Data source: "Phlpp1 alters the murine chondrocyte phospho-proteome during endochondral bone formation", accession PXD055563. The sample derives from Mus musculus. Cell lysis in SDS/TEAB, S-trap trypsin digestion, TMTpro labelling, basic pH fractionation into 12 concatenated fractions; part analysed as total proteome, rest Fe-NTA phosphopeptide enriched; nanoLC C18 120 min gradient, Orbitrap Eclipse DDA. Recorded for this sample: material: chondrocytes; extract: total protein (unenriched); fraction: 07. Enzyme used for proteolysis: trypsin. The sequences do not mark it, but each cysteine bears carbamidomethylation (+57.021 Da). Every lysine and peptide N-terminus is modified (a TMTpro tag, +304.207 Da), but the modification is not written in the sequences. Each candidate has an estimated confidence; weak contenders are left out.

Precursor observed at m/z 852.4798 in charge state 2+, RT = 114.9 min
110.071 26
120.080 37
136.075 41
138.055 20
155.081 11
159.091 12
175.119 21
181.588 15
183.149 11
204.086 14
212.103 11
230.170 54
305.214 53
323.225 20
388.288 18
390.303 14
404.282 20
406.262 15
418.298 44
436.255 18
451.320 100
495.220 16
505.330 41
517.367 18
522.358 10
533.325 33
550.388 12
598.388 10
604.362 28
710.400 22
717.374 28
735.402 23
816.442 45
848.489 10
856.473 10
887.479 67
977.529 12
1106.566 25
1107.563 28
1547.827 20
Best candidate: LDAMLEEFK (99%)
Modifications: only the fixed ones
Formula: C65[13C]14H128N12[15N]4O22S
Calculated monoisotopic mass: 1702.9461 Da
Error: -0.6 ppm
Matched intensity: 47%
Observed mass: 1702.945 Da
Order taken from the database: none
Fragment assignments: 451.320 = y1, 305.214 = whole tag, 418.298 = b1, 505.330 = a2, 120.080 = imm(F), 533.325 = b2, 604.362 = b3, 1107.563 = b7 13C, 1106.566 = b7, 735.402 = b4, 710.400 = y3-17, 390.303 = a1, 977.529 = b6, 848.489 = b5, 856.473 = y4, 598.388 = y2